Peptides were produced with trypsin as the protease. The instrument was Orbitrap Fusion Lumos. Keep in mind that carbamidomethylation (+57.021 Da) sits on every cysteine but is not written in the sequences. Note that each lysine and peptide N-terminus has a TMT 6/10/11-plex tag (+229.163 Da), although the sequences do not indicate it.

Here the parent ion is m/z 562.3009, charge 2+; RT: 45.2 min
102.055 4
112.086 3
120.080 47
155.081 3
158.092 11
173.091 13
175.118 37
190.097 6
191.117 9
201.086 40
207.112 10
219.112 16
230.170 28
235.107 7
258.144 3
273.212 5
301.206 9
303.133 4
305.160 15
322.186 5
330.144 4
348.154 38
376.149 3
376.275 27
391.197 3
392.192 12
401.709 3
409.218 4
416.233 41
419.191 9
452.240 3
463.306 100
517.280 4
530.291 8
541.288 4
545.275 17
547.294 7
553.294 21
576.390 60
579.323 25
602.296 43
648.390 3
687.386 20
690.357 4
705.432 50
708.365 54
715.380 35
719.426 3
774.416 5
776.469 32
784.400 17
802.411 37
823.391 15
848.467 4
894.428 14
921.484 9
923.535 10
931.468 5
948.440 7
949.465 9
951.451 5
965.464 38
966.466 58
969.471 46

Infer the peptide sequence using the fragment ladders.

The precursor ion at m/z 562.3009 carries charge 2+, so its neutral mass is 1122.587 Da.

y ladder as read from the C-terminus, with water plus a proton (19.018) as the base:
y1 175.118: +156.100 = R
y2 322.186: +147.068 = F
y3 409.218: +87.032 = S
y5 579.323: +170.105 = a gap, perhaps A + V, or G + L/I
y6 708.365: +129.042 = E
y7 823.391: +115.026 = D
What remains between the final y ion and the whole peptide (MH+)? 300.20 = A with the terminal +229.16

From a start of one proton (1.007), the b ions read from the N-terminal end:
b1 301.206: +300.199 = A with the terminal +229.16
b2 416.233: +115.027 = D
b3 545.275: +129.042 = E
b4 602.296: +57.021 = G
b5 715.380: +113.084 = L/I
b6 802.411: +87.031 = S
Mass difference, last b ion to MH+ minus H2O: 303.17 = a gap, perhaps F + R

The match is ADEGISFR (calculated mass 1122.587 Da). These steps cannot tell L from I.

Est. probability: 99%
Assignments: 102.06 = Imm-E, 112.09 = Imm-R-NH3, 120.08 = Imm-F, 158.09 = y1-NH3, 175.12 = y1, 230.17 = whole tag, 258.14 = int(GIS), 273.21 = a1, 301.21 = b1, 305.16 = y2-NH3, 322.19 = y2, 392.19 = y3-NH3, 409.22 = y3, 416.23 = b2, 517.28 = a3, 545.28 = b3, 553.29 = precursor-H2O(2+), 579.32 = y5, 602.30 = b4, 687.39 = a5, 690.36 = y6-H2O, 708.37 = y6, 715.38 = b5, 774.42 = a6, 784.40 = b6-H2O, 802.41 = b6, 823.39 = y7, 931.47 = b7-H2O